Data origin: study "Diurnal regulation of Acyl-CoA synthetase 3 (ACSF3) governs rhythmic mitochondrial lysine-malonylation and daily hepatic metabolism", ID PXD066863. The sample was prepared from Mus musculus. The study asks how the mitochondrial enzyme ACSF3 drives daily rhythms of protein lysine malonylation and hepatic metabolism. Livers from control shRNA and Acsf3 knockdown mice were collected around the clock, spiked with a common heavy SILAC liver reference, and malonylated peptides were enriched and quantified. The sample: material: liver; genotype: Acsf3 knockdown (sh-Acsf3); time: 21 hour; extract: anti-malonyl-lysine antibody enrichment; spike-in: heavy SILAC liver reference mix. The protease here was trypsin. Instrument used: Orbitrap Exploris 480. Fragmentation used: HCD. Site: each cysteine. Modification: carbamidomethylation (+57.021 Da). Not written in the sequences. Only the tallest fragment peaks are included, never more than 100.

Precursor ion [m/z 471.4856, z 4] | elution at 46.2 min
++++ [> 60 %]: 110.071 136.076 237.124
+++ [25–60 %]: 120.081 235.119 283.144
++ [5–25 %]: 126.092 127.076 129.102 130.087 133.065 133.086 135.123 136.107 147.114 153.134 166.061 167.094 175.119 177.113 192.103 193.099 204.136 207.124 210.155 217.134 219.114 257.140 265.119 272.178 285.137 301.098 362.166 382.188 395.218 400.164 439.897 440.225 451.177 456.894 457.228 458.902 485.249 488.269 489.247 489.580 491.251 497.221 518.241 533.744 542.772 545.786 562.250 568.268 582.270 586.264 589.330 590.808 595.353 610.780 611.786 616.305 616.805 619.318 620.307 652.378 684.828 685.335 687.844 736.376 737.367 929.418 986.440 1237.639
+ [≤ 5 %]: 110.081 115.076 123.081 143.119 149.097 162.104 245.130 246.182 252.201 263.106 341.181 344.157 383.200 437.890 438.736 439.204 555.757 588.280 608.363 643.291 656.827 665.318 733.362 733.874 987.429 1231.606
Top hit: TYFPHFDVSHGSAQVK(+6)G
How sure: confident, 99%
Modifications: a heavy SILAC label on K16
Elemental formula: C80[13C]6H121N23O25
Neutral mass: 1881.913 Da
Order not fixed by the main ion series: T1-Y2, S12-V15, K16-G17
Ions assigned:
- 110.07: imm H
- 120.08: imm F
- 136.08: imm Y
- 210.16: y2
- 237.12: a2
- 265.12: b2
- 344.16: GSAQ internal
- 382.19: FPH internal
- 395.22: y8^2+
- 400.16: HFD internal
- 438.74: y9^2+
- 458.90: y13^3+
- 488.27: y10^2+
- 491.25: y14^3+
- 545.79: y11^2+
- 595.35: y6
- 619.32: y12^2+
- 652.38: y7
- 687.84: y13^2+
- 736.38: y14^2+
- 1237.64: y12